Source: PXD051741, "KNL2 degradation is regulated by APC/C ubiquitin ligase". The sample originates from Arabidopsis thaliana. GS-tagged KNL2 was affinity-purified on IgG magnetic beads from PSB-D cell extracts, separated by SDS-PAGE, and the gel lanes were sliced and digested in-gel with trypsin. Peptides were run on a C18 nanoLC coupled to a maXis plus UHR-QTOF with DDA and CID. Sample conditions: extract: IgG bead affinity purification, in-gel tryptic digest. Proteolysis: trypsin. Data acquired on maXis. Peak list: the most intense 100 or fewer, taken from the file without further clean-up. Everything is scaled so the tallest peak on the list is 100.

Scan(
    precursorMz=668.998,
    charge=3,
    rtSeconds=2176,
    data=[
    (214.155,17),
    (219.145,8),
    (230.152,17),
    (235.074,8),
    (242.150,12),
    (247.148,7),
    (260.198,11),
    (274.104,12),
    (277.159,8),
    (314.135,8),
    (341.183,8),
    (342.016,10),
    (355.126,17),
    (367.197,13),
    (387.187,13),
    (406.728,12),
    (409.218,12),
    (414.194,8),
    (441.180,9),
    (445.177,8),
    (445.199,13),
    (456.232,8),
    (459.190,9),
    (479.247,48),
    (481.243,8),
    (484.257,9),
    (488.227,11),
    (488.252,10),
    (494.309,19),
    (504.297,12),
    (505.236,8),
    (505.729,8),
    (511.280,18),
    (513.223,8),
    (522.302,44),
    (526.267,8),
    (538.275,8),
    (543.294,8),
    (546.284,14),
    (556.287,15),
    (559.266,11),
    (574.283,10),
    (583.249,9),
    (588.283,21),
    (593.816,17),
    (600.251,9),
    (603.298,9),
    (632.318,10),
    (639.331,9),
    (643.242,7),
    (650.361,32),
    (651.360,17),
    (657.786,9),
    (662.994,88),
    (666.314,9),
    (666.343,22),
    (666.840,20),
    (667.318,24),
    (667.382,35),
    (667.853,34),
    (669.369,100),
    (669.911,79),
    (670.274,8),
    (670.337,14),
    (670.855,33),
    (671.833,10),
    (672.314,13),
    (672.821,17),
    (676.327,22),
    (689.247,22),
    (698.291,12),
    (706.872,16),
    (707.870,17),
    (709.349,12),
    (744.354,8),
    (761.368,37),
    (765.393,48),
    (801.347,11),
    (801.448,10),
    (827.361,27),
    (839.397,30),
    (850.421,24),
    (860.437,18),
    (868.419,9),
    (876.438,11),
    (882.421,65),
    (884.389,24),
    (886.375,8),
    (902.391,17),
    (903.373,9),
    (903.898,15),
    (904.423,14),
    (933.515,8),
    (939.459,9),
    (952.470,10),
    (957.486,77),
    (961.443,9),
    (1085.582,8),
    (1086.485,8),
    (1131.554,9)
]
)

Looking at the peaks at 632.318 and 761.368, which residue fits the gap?
Taking the difference yields 129.050, in agreement with glutamate (E), residue mass 129.043.

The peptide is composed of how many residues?
Its length is 17 residues.

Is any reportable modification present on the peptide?
Yes, the peptide carries oxidation on M4.

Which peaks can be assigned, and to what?
214.155 a2+, 242.150 b2+, 260.198 y2+, 459.190 b4-NH3+, 479.247 y8++, 543.294 y9++, 593.816 y10++, 632.318 y5+, 650.361 y11++, 662.994 parent-H2O+++, 689.247 b6-NH3+, 707.870 y12++, 761.368 y6+, 765.393 y13++, 801.347 b7-H2O+, 850.421 y15-CH4SO++, 860.437 y7+, 882.421 y15++, 902.391 b8-H2O+, 903.373 b8-NH3+, 957.486 y8+, 1085.582 y9+

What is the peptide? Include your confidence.
QLSM(ox)DDLTKPVEEENIK (almost certain)

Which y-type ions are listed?
y2, y5, y6, y7, y8, y9, y10, y11, y12, y13 and y15.

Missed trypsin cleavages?
Zero missed sites.

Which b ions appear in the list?
b2.